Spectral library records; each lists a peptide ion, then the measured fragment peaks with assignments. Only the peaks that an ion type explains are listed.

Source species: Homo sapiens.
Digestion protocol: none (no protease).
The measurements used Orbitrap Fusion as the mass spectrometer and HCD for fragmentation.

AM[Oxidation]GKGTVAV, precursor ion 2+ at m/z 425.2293
84.081 28% immonium K-17
118.086 100% y1
155.081 10% b2-64
171.113 7% y2-18
186.124 11% internal GK
189.123 66% y2
219.080 19% b2
331.171 5% b7^2+
357.684 13% b8-18^2+
366.689 39% b8^2+
389.710 6% y8^2+
393.229 15% prec-64^2+
416.224 8% prec-18^2+
498.267 6% b6-64
544.255 7% b6-18
562.265 12% b6
597.335 11% b7-64
631.377 32% y7
633.340 5% a7
643.323 12% b7-18
661.333 61% b7
668.372 8% b8-64
714.359 6% b8-18
732.370 63% b8
Confidence: 99%

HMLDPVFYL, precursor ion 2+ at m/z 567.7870
86.097 16% immonium L/I
110.072 16% immonium H
120.082 40% immonium F
132.103 10% y1
136.077 100% immonium Y
169.135 2% internal PV-28
197.130 2% internal PV
241.114 3% a2
269.109 15% b2
283.147 10% internal FY-28
295.168 44% y2
311.142 7% internal FY
364.184 9% b3-18
382.195 5% b3
420.712 14% b7^2+
442.238 7% y3
479.212 3% b4-18
497.223 28% b4
502.245 18% b8^2+
558.787 2% prec-18^2+
594.277 9% b5
665.351 4% a6
693.346 45% b6
812.421 6% a7
840.416 94% b7
1003.481 13% b8
Confidence: 99%